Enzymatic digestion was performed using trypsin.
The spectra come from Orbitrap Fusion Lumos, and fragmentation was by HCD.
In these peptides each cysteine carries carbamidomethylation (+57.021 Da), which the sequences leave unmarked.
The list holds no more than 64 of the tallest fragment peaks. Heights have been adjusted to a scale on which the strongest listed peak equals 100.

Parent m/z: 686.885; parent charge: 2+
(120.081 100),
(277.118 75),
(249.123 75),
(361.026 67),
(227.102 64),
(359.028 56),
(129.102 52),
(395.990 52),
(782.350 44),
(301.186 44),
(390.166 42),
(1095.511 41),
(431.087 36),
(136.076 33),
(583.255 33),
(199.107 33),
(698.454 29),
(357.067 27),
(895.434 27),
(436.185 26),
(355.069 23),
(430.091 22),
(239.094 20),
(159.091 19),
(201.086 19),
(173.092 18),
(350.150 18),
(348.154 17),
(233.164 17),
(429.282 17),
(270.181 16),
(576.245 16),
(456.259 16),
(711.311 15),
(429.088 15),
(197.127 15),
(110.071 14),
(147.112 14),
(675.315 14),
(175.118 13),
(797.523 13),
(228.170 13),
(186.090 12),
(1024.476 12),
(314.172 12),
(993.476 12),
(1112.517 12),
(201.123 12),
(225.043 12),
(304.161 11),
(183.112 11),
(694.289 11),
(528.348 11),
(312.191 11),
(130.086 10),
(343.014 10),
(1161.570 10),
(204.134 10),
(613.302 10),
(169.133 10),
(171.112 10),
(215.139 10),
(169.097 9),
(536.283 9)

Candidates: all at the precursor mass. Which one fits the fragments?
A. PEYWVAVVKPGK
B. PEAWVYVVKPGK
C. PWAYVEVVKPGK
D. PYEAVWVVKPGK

A; PEYWVAVVKPGK. Matched b and y ions stand at 11 for A, 6 for B, 5 for C and 6 for D.

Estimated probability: 0.99
Labelled peaks: 129.102 [y1-H2O], 130.086 [y1-NH3], 136.076 [immonium Y], 147.112 [y1], 159.091 [immonium W], 199.107 [a2], 204.134 [y2], 227.102 [b2], 270.181 [internal VAV], 301.186 [y3], 390.166 [b3], 429.282 [y4], 456.259 [internal WVAV], 528.348 [y5], 576.245 [b4], 675.315 [b5], 698.454 [y7], 797.523 [y8]